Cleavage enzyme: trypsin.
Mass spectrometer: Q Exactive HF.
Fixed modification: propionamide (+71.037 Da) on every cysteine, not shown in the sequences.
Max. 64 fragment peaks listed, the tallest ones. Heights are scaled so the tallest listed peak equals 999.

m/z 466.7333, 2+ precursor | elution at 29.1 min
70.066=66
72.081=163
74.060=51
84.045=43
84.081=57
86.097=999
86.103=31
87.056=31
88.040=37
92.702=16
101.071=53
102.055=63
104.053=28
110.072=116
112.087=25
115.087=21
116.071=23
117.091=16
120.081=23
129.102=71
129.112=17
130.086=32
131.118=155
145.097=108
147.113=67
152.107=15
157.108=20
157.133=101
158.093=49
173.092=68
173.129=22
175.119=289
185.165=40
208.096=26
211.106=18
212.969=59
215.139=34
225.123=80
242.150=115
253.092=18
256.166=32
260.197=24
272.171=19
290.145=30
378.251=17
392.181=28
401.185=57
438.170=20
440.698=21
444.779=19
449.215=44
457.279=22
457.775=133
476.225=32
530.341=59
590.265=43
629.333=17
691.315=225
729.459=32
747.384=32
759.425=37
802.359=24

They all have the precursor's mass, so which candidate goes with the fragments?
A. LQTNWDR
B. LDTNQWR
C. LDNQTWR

A fits best. Match counts for b and y ions: 6 for A, 1 for B and 1 for C.

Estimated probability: 99%
Fragment ions: imm T at 74.060 | imm Q-NH3 at 84.045 | imm L/I at 86.097 | imm N at 87.056 | imm D at 88.040 | imm Q at 101.071 | imm R-NH3 at 112.087 | imm R at 129.112 | y1-H2O at 157.108 | y1-NH3 at 158.093 | y1 at 175.119 | b2-NH3 at 225.123 | b2 at 242.150 | y2 at 290.145 | y6-H2O 2+ at 401.185 | y3 at 476.225 | y4 at 590.265 | y5 at 691.315